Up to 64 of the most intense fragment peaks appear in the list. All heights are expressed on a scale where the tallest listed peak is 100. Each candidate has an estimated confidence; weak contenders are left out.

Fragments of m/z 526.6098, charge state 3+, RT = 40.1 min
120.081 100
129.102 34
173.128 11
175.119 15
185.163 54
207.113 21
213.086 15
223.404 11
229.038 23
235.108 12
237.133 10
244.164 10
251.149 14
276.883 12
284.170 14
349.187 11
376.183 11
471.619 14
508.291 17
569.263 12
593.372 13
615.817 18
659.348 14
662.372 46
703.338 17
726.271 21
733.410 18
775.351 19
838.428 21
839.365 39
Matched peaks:
120.08: imm(F)
175.12: y1
207.11: a2
235.11: b2
615.82: y12 2+
662.37: y6
733.41: y7
Leading candidate: FSLGTTTHAPPGVHR
Assignment confidence: highly likely
Also possible: -
Calculated mass: 1576.8110 Da | Precursor mass error: -2.2 ppm | Share of listed intensity explained: 36% | Bonds covered: 5 of 14 | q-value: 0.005 | From protein: Liprin-alpha-4 (PPFIA4, O75335) | Organism: Homo sapiens | Residues whose order the peaks leave open: F1-S2, G4-H8, P10-H14

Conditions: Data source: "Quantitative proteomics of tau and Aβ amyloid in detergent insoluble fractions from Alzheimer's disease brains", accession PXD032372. Source organism: Homo sapiens. The sample: material: frontal cortex; clinical group: Alzheimer's disease. Enzyme used for proteolysis: trypsin. Mass spectrometer Orbitrap Eclipse, fragmentation HCD.